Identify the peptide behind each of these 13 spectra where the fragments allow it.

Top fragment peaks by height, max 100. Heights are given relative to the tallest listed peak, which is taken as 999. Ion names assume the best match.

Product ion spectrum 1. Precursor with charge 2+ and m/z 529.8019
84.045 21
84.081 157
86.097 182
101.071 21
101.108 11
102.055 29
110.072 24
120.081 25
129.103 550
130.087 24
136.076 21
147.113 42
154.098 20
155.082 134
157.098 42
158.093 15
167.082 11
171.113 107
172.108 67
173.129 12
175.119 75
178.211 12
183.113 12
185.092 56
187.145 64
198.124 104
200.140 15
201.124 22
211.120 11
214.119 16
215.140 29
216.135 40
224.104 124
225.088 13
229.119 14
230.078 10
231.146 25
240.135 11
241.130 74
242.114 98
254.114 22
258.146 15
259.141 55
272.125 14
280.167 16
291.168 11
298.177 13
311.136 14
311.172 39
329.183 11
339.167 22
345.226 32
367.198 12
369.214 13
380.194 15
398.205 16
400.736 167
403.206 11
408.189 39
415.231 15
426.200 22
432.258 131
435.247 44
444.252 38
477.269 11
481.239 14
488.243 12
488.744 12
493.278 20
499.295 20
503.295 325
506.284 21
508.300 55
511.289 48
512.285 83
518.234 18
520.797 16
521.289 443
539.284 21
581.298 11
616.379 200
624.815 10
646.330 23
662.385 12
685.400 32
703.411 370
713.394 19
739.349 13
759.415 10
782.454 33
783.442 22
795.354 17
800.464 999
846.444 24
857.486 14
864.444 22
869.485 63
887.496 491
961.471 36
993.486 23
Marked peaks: -
Candidates, best first: no confident match

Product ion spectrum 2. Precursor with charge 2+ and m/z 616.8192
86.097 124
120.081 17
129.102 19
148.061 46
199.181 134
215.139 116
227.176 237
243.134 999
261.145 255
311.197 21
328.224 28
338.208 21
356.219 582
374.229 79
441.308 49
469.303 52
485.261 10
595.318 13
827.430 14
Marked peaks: -
Candidates, best first: none found

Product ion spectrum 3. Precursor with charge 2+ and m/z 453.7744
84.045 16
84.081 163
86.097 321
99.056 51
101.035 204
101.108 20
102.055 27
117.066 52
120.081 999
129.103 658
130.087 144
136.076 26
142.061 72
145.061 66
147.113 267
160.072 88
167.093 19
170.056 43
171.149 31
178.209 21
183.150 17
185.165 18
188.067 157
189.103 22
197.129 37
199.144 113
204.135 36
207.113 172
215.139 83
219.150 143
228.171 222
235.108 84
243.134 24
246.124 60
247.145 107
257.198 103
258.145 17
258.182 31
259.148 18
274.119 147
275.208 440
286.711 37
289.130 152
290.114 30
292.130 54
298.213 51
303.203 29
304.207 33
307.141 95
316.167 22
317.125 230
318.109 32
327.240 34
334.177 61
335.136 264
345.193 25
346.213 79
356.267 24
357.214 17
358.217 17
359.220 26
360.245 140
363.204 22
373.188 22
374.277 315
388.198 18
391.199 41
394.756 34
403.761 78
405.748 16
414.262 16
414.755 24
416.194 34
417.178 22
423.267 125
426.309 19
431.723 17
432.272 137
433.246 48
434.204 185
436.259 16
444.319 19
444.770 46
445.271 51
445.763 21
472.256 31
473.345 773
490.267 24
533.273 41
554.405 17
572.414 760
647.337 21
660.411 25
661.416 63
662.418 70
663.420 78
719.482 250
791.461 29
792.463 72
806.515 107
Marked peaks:
m/z 84.08: imm. K-NH3
m/z 101.11: imm. K
m/z 120.08: imm. F
m/z 129.10: y1-H2O+
m/z 130.09: y1-NH3+
m/z 147.11: y1+
m/z 171.15: int. VV-CO
m/z 199.14: int. VV
m/z 207.11: int. SF-CO
m/z 219.15: int. FV-CO
m/z 228.17: int. VK
m/z 235.11: int. SF
m/z 247.15: int. FV
m/z 257.20: y2-H2O+
m/z 258.18: y2-NH3+
m/z 275.21: y2+
m/z 286.71: y5++
m/z 298.21: int. VVV
m/z 316.17: int. SFV-H2O
m/z 327.24: int. VVK
m/z 334.18: int. SFV
m/z 346.21: int. FVV
m/z 356.27: y3-H2O+
m/z 360.25: y6++
m/z 374.28: y3+
m/z 394.76: y7-H2O++
m/z 403.76: y7++
m/z 426.31: int. VVVK
m/z 433.25: int. SFVV
m/z 473.35: y4+
m/z 572.41: y5+
m/z 719.48: y6+
m/z 806.52: y7+
Candidates, best first:
1. (ac)-GSFVVVKK isolated at M+1 | 0.90

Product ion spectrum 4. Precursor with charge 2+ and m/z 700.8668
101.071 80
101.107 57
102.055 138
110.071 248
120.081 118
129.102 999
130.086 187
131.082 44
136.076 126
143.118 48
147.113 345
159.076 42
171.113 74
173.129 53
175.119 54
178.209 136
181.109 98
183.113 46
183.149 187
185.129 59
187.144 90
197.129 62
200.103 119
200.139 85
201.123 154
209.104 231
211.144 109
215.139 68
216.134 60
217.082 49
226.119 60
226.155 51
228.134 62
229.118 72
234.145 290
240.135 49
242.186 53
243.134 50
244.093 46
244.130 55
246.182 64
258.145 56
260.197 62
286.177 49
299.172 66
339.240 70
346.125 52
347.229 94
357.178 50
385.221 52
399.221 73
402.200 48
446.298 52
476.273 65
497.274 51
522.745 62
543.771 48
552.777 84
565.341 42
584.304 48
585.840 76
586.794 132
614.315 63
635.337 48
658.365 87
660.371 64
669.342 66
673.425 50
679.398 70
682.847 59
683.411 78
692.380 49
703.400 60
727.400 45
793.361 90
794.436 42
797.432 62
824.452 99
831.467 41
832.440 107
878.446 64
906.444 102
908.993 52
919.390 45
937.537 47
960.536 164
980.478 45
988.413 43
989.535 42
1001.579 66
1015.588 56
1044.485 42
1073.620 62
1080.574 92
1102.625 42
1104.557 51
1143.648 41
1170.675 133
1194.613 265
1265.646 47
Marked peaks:
m/z 101.11: imm. K
m/z 102.06: imm. E
m/z 129.10: y1-H2O+
m/z 130.09: y1-NH3+
m/z 136.08: imm. Y
m/z 143.12: a1+
m/z 147.11: y1+
m/z 171.11: b1+
m/z 216.13: y2-H2O+
m/z 234.15: y2+
m/z 347.23: y3+
m/z 399.22: b3+
m/z 476.27: y4+
m/z 584.30: b9++
Candidates, best first:
1. (ac)-KLN(deam)LYSYEISK | 0.99

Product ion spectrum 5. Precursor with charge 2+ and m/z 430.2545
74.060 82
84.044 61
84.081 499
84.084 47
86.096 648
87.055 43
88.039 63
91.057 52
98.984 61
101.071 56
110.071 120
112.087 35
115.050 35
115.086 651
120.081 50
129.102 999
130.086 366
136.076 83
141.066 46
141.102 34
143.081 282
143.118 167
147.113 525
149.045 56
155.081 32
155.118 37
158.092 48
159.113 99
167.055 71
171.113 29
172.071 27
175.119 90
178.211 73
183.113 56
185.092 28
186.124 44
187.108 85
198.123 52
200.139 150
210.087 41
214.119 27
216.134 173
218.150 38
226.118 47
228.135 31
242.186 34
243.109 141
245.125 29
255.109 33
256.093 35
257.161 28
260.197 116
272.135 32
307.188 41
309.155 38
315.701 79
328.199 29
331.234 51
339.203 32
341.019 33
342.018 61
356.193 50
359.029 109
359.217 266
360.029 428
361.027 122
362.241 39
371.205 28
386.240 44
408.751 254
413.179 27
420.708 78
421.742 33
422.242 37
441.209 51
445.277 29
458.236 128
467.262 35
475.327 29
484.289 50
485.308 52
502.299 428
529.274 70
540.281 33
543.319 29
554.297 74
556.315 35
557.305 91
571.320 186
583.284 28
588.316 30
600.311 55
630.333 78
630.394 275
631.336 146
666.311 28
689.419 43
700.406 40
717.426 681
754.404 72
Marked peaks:
m/z 84.08: imm. K-NH3
m/z 86.10: imm. L/I
m/z 87.06: imm. N
m/z 129.10: y1-H2O+
m/z 130.09: y1-NH3+
m/z 147.11: y1+
m/z 242.19: y2-H2O+
m/z 243.11: int. GNA
m/z 260.20: y2+
m/z 307.19: y6-NH3++
m/z 315.70: y6++
m/z 331.23: y3+
m/z 339.20: b3-H2O+
m/z 356.19: int. GNAL
m/z 359.22: y7++
m/z 371.21: int. KGNA
m/z 445.28: y4+
m/z 502.30: y5+
m/z 630.39: y6+
m/z 700.41: y7-NH3+
m/z 717.43: y7+
Candidates, best first:
1. (ac)-VSKGNALK isolated at M+1 | 0.90

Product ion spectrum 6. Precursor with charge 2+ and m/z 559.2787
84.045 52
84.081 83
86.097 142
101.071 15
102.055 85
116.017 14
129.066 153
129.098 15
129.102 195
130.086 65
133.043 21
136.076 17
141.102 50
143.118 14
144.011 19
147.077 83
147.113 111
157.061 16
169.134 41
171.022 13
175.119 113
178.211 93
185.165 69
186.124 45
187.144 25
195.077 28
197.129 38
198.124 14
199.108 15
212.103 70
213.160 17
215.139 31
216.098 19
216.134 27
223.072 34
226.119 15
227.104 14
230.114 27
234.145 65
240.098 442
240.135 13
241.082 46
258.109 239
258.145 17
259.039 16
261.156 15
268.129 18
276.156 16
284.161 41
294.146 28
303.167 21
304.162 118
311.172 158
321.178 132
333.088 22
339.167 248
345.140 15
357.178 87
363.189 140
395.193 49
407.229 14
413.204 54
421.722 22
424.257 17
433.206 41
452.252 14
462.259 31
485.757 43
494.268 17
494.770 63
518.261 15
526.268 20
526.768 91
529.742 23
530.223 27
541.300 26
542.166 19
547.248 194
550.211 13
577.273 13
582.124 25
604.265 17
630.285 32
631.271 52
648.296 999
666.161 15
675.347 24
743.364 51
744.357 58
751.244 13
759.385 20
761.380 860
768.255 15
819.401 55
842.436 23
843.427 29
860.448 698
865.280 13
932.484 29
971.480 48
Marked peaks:
m/z 84.05: imm. E-H2O
m/z 86.10: imm. L/I
m/z 101.07: imm. Q
m/z 102.06: imm. E
m/z 129.07: a1+
m/z 147.08: y1+
m/z 157.06: b1+
m/z 216.10: a2+
m/z 339.17: b3-H2O+
m/z 357.18: b3+
m/z 452.25: b4-H2O+
m/z 541.30: b5+
m/z 743.36: y7-H2O+
m/z 971.48: b9+
Candidates, best first:
1. (ac)-NSLLAVEN(deam)SQ | 0.60
2. (ac)-NSLLAVENSQ isolated at M+1 | 0.30

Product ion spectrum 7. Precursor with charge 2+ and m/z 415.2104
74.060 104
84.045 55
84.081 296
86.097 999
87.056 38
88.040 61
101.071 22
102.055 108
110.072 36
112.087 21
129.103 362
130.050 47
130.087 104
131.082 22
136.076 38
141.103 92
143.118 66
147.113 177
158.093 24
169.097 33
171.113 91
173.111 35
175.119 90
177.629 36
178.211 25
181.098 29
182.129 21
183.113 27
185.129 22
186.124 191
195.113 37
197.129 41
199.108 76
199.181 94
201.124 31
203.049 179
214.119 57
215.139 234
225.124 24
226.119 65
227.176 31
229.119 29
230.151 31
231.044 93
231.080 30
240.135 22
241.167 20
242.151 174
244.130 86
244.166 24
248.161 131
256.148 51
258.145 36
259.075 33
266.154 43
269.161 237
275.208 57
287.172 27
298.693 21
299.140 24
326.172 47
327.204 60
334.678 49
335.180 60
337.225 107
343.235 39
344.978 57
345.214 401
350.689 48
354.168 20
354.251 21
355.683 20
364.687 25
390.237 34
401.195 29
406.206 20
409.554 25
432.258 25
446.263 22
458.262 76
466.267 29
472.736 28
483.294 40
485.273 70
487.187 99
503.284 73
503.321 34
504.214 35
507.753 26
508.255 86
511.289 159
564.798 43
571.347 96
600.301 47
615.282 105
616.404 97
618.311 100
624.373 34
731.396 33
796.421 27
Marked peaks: -
Candidates, best first: not identified

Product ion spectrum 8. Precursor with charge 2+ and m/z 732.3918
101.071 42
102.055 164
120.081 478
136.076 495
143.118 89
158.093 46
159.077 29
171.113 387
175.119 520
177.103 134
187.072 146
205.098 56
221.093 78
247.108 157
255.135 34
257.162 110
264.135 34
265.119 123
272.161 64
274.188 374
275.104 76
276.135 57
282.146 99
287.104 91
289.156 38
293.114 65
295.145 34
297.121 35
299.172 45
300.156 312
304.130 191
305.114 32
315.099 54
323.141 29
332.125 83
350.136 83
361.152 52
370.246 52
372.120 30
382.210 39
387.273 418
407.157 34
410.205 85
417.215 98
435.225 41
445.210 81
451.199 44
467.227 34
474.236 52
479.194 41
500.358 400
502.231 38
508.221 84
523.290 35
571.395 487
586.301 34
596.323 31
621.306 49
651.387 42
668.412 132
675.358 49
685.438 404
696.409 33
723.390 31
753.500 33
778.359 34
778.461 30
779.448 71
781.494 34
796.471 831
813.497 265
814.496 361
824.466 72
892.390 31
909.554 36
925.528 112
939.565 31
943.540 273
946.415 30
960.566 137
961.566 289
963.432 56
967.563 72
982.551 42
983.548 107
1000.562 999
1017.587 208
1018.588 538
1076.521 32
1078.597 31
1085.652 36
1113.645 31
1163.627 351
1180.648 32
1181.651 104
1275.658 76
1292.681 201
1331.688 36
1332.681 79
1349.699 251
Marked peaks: -
Candidates, best first: no peptide assigned

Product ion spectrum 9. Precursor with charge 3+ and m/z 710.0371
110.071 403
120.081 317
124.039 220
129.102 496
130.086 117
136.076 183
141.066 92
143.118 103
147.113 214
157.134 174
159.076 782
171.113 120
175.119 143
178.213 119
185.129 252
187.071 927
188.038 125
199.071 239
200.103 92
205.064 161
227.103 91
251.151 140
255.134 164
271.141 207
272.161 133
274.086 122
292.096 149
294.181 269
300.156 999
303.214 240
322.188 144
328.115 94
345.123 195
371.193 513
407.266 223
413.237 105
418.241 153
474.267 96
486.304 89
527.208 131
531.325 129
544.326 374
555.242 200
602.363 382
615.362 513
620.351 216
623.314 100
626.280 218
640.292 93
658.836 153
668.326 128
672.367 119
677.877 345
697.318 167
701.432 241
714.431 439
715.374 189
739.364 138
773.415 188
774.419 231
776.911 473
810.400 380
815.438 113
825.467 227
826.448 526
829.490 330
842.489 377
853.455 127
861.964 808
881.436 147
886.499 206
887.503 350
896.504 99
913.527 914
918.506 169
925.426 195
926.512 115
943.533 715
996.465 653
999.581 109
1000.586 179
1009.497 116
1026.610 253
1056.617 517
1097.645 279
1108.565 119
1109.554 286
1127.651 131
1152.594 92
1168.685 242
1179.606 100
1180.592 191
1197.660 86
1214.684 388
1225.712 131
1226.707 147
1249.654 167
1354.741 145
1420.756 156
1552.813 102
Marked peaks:
m/z 110.07: imm. H
m/z 120.08: imm. F
m/z 129.10: y1-H2O+
m/z 130.09: y1-NH3+
m/z 147.11: y1+
m/z 200.10: int. GAA
m/z 294.18: y2+
m/z 322.19: int. AHI
m/z 407.27: y3+
m/z 413.24: y7-NH3++
m/z 544.33: y4+
m/z 615.36: y5+
m/z 677.88: y13++
m/z 714.43: y6+
m/z 825.47: y7-NH3+
m/z 842.49: y7+
m/z 896.50: y8-NH3+
m/z 913.53: y8+
m/z 1026.61: y9+
m/z 1097.65: y10+
m/z 1168.69: y11+
m/z 1225.71: y12+
m/z 1226.71: y12+ isotope
m/z 1354.74: y13+
m/z 1552.81: y15-CH4SO+
Candidates, best first:
1. (ac)-DALAVDM(ox)EGAAIAQVAHIFK | 0.90

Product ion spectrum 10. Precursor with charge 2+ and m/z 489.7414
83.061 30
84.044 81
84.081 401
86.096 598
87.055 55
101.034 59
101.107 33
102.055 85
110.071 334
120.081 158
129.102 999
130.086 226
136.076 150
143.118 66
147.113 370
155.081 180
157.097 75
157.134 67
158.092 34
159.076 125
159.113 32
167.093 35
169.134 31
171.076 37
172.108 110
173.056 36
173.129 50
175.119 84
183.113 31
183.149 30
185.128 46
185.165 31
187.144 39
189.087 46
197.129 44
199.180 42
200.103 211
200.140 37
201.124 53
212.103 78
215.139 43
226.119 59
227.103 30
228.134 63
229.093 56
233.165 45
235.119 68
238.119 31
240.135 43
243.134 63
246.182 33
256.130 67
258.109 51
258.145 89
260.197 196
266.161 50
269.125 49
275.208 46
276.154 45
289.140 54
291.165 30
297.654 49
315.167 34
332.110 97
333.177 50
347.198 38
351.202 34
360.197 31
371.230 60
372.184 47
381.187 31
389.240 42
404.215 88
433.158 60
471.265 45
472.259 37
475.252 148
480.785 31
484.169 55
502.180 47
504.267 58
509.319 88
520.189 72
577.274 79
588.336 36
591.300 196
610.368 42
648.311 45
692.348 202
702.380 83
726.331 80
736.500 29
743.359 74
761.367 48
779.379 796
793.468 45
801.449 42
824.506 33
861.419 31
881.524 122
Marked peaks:
m/z 84.04: imm. E-H2O
m/z 84.08: imm. K-NH3
m/z 86.10: imm. L/I
m/z 101.11: imm. K
m/z 102.06: imm. E
m/z 129.10: y1-H2O+
m/z 130.09: y1-NH3+
m/z 147.11: y1+
m/z 258.15: a3+
m/z 260.20: y2+
m/z 332.11: int. SDE
m/z 371.23: y3-H2O+
m/z 381.19: y7-H2O++
m/z 389.24: y3+
m/z 433.16: int. TSDE
m/z 504.27: y4+
m/z 591.30: y5+
m/z 692.35: y6+
m/z 761.37: y7-H2O+
m/z 779.38: y7+
m/z 861.42: y8-NH3+
Candidates, best first:
1. (ac)-GVSTSDEIK isolated at M+1 | 0.90

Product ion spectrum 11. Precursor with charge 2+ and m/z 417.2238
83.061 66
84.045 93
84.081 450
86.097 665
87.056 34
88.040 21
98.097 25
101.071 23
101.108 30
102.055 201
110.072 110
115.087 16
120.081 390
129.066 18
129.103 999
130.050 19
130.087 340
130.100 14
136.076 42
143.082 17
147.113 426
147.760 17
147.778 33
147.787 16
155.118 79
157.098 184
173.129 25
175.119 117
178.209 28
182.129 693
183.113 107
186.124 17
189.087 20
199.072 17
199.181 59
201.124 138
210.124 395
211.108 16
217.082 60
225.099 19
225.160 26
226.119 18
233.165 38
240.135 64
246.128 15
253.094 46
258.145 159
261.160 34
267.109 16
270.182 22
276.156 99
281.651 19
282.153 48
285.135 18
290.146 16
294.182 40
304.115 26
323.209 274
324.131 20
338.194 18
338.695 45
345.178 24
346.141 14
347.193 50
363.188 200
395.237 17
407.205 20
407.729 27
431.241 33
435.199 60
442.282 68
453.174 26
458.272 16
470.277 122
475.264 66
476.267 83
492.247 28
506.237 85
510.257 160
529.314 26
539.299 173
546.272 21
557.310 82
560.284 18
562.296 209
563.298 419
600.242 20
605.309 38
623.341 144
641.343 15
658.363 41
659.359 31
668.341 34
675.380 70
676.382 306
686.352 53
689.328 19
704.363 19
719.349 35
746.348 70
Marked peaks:
m/z 84.05: imm. E-H2O
m/z 84.08: imm. K-NH3
m/z 86.10: imm. L/I
m/z 87.06: imm. N
m/z 101.11: imm. K
m/z 102.06: imm. E
m/z 129.07: a1+
m/z 129.10: y1-H2O+
m/z 130.09: y1-NH3+
m/z 147.11: y1+
m/z 258.15: y2-H2O+
m/z 276.16: y2+
m/z 282.15: y5++
m/z 338.70: y6++
m/z 345.18: y3-H2O+
m/z 363.19: y3+
m/z 407.73: parent-H2O++
m/z 458.27: y4-H2O+
m/z 470.28: b4+
m/z 476.27: y4+
m/z 539.30: b5-H2O+
m/z 546.27: y5-NH3+
m/z 557.31: b5+
m/z 563.30: y5+
m/z 658.36: y6-H2O+
m/z 659.36: y6-NH3+
m/z 668.34: b6-H2O+
m/z 676.38: y6+
m/z 686.35: b6+
Candidates, best first:
1. (ac)-NLSISEK isolated at M+1 | 0.90

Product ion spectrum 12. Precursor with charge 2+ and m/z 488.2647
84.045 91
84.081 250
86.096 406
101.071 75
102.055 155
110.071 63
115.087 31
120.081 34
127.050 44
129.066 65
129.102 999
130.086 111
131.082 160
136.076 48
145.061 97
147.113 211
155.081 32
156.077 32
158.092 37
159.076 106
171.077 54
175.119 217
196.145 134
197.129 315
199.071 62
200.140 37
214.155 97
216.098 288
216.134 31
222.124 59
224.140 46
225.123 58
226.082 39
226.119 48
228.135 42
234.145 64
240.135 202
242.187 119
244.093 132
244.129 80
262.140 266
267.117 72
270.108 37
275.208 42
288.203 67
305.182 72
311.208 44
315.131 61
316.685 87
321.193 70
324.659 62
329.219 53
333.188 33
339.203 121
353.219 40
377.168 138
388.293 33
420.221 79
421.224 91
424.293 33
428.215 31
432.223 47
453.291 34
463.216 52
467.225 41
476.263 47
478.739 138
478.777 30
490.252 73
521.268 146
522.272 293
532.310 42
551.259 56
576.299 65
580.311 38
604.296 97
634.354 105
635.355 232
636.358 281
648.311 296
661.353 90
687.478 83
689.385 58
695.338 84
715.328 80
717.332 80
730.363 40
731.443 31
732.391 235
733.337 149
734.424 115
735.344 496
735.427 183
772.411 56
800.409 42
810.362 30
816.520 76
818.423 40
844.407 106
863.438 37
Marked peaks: -
Candidates, best first: unknown

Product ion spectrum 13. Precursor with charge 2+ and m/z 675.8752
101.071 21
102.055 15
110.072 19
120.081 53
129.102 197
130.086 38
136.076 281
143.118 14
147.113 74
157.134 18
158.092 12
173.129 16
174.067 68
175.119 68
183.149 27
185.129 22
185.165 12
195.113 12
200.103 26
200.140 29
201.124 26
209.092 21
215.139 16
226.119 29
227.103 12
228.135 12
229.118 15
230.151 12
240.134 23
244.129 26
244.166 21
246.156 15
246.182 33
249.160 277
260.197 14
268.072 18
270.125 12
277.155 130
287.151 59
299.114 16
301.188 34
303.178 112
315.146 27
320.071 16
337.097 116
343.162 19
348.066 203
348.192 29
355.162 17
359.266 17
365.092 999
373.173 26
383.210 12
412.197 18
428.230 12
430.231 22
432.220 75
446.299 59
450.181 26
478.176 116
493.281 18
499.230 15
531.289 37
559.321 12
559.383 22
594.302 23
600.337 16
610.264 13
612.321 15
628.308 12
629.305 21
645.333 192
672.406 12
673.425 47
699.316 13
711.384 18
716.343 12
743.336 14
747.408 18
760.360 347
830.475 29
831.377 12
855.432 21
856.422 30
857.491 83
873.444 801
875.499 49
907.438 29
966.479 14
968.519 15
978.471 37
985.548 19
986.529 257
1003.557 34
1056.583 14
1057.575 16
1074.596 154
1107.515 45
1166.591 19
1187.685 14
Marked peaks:
m/z 101.07: imm. Q
m/z 129.10: y1-H2O+
m/z 130.09: y1-NH3+
m/z 136.08: imm. Y
m/z 147.11: y1+
m/z 246.18: y2+
m/z 249.16: a2+
m/z 277.16: b2+
m/z 348.19: b3+
m/z 359.27: y3+
m/z 446.30: y4+
m/z 493.28: y8-H2O++
m/z 559.38: y5+
m/z 673.43: y6+
m/z 857.49: y7-H2O+
m/z 875.50: y7+
m/z 985.55: y8-H2O+
m/z 986.53: y8-NH3+
m/z 1003.56: y8+
m/z 1056.58: y9-H2O+
m/z 1057.58: y9-NH3+
m/z 1074.60: y9+
m/z 1187.69: y10+
Candidates, best first:
1. YLAQW(ox)NISLVK | 0.99

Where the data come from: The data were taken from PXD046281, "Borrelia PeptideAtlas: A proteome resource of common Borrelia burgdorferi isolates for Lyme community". The specimen is from Borreliella burgdorferi. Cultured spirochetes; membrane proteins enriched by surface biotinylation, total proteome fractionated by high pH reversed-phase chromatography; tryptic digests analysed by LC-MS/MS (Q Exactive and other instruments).